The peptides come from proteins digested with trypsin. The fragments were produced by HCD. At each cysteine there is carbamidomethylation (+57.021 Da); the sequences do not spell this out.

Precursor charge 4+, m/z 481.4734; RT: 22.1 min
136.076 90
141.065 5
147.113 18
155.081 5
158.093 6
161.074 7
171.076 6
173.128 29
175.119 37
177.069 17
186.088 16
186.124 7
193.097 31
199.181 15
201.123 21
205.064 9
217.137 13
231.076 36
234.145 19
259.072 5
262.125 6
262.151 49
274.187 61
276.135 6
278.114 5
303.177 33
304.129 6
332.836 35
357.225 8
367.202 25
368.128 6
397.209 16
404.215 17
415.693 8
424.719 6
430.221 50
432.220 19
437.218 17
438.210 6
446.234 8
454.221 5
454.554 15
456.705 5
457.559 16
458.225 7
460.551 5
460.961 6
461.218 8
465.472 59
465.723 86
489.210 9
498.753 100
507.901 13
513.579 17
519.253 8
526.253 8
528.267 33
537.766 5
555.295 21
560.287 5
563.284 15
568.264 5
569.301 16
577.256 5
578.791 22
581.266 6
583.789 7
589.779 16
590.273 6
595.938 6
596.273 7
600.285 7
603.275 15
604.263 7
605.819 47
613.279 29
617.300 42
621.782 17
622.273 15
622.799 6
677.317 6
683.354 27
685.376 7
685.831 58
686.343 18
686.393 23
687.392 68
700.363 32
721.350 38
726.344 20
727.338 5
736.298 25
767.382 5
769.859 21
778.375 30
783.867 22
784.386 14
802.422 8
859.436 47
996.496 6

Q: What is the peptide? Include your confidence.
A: M[+15.9949]GYNACTLHGGKGQEQR
ID confidence: 99%
Also possible: none

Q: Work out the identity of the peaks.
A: 175.12 (y1), 303.18 (y2), 432.22 (y3), 617.30 (y5), 802.42 (y7), 859.44 (y8), 430.22 (y8^2), 996.50 (y9), 498.75 (y9^2), 332.84 (y9^3), 555.30 (y10^2), 605.82 (y11^2), 404.22 (y11^3), 685.83 (y12^2), 457.56 (y12^3), 721.35 (y13^2), 778.38 (y14^2), 519.25 (y14^3), 205.06 (b2), 368.13 (b3), 158.09 (y1-17), 677.32 (y12-17^2), 769.86 (y14-17^2), 141.07 (b2-64), 304.13 (b3-64), 489.21 (b5-64), 177.07 (a2), 465.47 (parent-64^4), 136.08 (Y immonium), 465.72 (parent-64^4 iso1)

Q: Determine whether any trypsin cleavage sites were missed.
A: The sequence shows 1: after K12.

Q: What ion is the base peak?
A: The ion at m/z 498.753 is y9^2, corresponding to the last 9 residues (HGGKGQEQR), charge 2+.

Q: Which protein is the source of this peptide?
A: Probable ATP-dependent RNA helicase DDX23 (DDX23, Q9BUQ8), residues 687 to 703.

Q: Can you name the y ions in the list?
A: y1, y2, y3, y5, y7, y8, y9, y10, y11, y12, y13 and y14.